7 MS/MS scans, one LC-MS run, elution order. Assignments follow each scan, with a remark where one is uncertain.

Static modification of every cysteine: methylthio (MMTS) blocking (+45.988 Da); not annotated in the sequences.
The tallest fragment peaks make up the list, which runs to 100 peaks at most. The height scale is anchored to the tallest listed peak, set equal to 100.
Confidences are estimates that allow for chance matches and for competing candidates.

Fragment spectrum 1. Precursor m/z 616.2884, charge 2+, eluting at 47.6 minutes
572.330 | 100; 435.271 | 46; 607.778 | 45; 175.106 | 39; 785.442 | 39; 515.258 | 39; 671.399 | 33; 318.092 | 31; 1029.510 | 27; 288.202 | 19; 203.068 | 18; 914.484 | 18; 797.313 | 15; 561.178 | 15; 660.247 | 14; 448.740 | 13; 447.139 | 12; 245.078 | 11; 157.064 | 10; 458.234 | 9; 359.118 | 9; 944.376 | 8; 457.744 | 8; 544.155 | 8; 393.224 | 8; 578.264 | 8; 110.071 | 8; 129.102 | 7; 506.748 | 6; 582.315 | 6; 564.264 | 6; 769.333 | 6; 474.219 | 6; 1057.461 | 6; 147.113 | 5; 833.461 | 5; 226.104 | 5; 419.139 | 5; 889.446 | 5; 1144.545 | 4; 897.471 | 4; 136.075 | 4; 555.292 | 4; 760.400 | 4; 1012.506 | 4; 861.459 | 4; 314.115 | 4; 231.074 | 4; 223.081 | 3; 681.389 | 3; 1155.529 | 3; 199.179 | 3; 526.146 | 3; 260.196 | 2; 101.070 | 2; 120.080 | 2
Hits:
  SDDENVHFVR[Methyl] [0.80]
  another sequence or form [0.20]
Precursor neutral mass: 1230.562 Da
Annotated peaks: 288.202 y2; 435.271 y3; 572.330 y4; 671.399 y5; 785.442 y6; 393.224 y6++; 914.484 y7; 457.744 y7++; 1029.510 y8; 515.258 y8++; 1144.545 y9; 203.068 b2; 318.092 b3; 447.139 b4; 561.178 b5; 660.247 b6; 797.313 b7; 944.376 b8; 448.740 y7-H2O++; 506.748 y8-NH3++; 564.264 y9-NH3++; 544.155 b5-NH3; 419.139 a4; 607.778 prec-NH3++; 245.078 int DE; 359.118 int DEN; 110.071 imm H; 120.080 imm F

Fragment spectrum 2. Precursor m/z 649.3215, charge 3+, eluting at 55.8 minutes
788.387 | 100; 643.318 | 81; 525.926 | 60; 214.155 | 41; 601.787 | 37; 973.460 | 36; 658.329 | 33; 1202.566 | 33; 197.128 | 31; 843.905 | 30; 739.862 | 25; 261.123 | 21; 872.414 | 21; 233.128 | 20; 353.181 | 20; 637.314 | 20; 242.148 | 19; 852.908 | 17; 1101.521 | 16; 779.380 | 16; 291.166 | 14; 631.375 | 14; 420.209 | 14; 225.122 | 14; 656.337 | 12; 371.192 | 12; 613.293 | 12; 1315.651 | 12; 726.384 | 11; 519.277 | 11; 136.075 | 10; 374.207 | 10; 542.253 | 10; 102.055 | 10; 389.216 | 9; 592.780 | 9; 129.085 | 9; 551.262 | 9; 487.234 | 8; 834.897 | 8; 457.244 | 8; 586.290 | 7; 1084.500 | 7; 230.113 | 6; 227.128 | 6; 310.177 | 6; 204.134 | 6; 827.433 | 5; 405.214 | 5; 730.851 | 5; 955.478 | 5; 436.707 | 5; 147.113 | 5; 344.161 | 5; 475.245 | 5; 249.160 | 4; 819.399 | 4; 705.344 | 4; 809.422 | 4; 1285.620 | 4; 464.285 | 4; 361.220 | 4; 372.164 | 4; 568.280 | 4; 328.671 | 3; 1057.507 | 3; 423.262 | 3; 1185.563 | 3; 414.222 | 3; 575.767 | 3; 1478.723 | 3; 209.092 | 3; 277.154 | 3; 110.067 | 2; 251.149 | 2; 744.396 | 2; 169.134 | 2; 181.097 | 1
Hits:
  QIEPYLTQTSEQVE[Dehydrated]GNK [0.75]
  another sequence or form [0.25]
Precursor neutral mass: 1944.943 Da
Annotated peaks: 147.113 y1; 656.337 y6; 328.671 y6++; 872.414 y8; 436.707 y8++; 973.460 y9; 487.234 y9++; 1101.521 y10; 551.262 y10++; 1202.566 y11; 601.787 y11++; 1315.651 y12; 658.329 y12++; 1478.723 y13; 739.862 y13++; 788.387 y14++; 525.926 y14+++; 852.908 y15++; 242.148 b2; 371.192 b3; 744.396 b6; 1084.500 y10-NH3; 542.253 y10-H2O++; 592.780 y11-H2O++; 730.851 y13-H2O++; 779.380 y14-H2O++; 843.905 y15-H2O++; 225.122 b2-NH3; 353.181 b3-H2O; 613.293 b5-H2O; 726.384 b6-H2O; 827.433 b7-H2O; 214.155 a2; 643.318 prec-H2O+++; 230.113 int TQ; 233.128 int PY-CO; 249.160 int YL-CO; 261.123 int PY; 277.154 int YL; 374.207 int PYL; 102.055 imm E; 136.075 imm Y

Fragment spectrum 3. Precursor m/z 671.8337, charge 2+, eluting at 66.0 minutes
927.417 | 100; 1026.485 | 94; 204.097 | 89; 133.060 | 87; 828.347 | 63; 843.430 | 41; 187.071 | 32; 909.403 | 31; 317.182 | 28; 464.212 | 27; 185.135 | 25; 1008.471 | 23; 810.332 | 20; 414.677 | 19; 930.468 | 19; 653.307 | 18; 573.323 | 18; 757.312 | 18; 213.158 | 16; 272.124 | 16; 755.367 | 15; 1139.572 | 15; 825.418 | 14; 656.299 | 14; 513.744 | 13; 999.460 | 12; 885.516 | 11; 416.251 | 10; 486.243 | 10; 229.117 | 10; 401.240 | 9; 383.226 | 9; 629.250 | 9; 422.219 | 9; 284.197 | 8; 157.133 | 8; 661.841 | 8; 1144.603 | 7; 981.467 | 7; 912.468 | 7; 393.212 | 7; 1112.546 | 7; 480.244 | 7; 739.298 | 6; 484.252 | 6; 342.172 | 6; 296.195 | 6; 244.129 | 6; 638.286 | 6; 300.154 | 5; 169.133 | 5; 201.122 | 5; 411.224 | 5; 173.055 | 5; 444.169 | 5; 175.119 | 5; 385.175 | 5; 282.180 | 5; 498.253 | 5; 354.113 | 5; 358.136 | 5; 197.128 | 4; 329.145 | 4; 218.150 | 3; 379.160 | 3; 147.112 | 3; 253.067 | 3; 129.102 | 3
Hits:
  DGVGDGQQAVVLAN [0.99]
Chemical formula: C55H91N17O22 | Matched intensity: 62% | Precursor neutral mass: 1341.653 Da
Annotated peaks: 133.060 y1; 204.097 y2; 317.182 y3; 416.251 y4; 173.055 b2; 272.124 b3; 329.145 b4; 444.169 b5; 629.250 b7; 757.312 b8; 828.347 b9; 927.417 b10; 1026.485 b11; 1139.572 b12; 187.071 y2-NH3; 300.154 y3-NH3; 739.298 b8-H2O; 810.332 b9-H2O; 909.403 b10-H2O; 1008.471 b11-H2O; 244.129 a3; 213.158 int VL; 284.197 int VLA; 358.136 int GDGQ

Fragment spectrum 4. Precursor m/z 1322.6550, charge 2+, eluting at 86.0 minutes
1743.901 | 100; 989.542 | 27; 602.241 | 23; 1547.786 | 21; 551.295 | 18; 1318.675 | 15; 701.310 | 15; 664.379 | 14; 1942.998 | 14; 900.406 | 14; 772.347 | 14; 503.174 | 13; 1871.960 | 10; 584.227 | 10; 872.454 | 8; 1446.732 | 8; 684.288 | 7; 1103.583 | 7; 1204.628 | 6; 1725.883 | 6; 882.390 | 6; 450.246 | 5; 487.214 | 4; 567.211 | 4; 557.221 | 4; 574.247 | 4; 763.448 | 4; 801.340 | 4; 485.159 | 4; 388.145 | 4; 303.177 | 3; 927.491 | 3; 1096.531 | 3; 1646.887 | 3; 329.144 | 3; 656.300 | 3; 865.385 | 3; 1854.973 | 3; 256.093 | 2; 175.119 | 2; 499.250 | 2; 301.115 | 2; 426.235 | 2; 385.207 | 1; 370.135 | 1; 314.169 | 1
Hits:
  DSANDVVAQPVTQNTNPEVITFQR at M+1 [0.99]
Chemical formula: C112H179N33O41 | Matched intensity: 92% | Precursor neutral mass: 2643.295 Da (M+1 peak)
Annotated peaks: 175.119 y1; 303.177 y2; 450.246 y3; 551.295 y4; 664.379 y5; 763.448 y6; 989.542 y8; 1103.583 y9; 1204.628 y10; 1318.675 y11; 1446.732 y12; 1547.786 y13; 1743.901 y15; 872.454 y15++; 1871.960 y16; 1942.998 y17; 388.145 b4; 503.174 b5; 602.241 b6; 701.310 b7; 772.347 b8; 900.406 b9; 1096.531 b11; 1725.883 y15-H2O; 256.093 b3-H2O; 370.135 b4-H2O; 485.159 b5-H2O; 584.227 b6-H2O; 684.288 b7-NH3; 882.390 b9-H2O; 574.247 a6; 301.115 int AND; 314.169 int DVV; 329.144 int NDV; 385.207 int DVVA; 426.235 int QPVT

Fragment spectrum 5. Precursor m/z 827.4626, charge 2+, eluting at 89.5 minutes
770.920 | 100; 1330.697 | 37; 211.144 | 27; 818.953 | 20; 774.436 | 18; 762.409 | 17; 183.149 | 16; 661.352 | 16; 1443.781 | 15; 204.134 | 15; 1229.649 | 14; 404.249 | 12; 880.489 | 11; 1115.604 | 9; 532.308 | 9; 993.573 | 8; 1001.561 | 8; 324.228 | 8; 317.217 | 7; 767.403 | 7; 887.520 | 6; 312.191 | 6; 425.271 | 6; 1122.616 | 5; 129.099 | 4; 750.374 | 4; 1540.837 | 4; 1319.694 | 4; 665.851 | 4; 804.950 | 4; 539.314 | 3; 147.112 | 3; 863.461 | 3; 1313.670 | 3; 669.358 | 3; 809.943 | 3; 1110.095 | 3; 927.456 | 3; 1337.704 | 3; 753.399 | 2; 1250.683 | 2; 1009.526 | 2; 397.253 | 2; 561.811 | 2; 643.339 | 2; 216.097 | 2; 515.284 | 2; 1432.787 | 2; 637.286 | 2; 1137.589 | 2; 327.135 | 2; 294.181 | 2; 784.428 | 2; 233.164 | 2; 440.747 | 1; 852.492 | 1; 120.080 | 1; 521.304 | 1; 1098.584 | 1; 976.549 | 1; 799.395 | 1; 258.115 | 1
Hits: not identified
Precursor neutral mass: 1652.911 Da

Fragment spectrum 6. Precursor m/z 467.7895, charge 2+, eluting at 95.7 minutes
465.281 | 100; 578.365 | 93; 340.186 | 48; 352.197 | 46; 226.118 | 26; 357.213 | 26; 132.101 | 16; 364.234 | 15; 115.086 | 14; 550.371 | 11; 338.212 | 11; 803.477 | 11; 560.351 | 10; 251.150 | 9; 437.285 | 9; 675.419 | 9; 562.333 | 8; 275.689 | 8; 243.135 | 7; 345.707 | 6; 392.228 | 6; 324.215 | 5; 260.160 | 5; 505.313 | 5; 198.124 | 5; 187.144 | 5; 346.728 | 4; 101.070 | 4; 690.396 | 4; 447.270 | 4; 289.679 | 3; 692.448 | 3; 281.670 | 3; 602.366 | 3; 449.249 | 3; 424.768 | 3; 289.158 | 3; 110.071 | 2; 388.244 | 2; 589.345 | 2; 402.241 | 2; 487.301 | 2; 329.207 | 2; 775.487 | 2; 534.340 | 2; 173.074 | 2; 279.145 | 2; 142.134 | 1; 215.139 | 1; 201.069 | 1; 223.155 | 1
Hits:
  TIHLIPQL [0.99]
Chemical formula: C44H75N11O11 | Matched intensity: 83% | Precursor neutral mass: 933.564 Da
Annotated peaks: 132.101 y1; 260.160 y2; 357.213 y3; 215.139 b2; 352.197 b3; 465.281 b4; 578.365 b5; 675.419 b6; 338.212 b6++; 803.477 b7; 402.241 b7++; 243.135 y2-NH3; 340.186 y3-NH3; 447.270 b4-H2O; 560.351 b5-H2O; 329.207 b6-H2O++; 187.144 a2; 437.285 a4; 550.371 a5; 198.124 int PQ-CO; 223.155 int IH-CO; 226.118 int PQ; 251.150 int IH; 364.234 int IHL; 101.070 imm Q; 110.071 imm H

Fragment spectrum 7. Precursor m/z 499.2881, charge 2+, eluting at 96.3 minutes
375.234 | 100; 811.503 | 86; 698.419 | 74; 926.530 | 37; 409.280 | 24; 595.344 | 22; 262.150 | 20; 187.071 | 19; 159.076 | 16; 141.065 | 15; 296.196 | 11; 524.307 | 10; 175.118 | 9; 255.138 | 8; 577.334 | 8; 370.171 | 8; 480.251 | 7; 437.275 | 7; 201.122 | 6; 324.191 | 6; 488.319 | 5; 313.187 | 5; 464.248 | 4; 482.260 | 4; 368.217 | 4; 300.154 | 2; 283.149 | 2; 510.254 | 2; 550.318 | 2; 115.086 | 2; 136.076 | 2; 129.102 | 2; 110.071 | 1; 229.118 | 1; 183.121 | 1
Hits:
  ADLN[Ammonia-loss]IIISR [0.75]
  another sequence or form [0.25]
Precursor neutral mass: 996.562 Da
Annotated peaks: 175.118 y1; 262.150 y2; 375.234 y3; 488.319 y4; 698.419 y6; 811.503 y7; 926.530 y8; 187.071 b2; 300.154 b3; 510.254 b5; 159.076 a2; 482.260 a5; 201.122 int IS; 229.118 int DL; 324.191 int LN[Ammonia-loss]I; 437.275 int LN[Ammonia-loss]II

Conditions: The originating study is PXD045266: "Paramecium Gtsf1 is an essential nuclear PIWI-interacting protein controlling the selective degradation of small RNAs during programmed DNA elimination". The specimen is from Paramecium triaurelia. For digestion, trypsin was used. Measurements were performed with LTQ Orbitrap Elite as the instrument.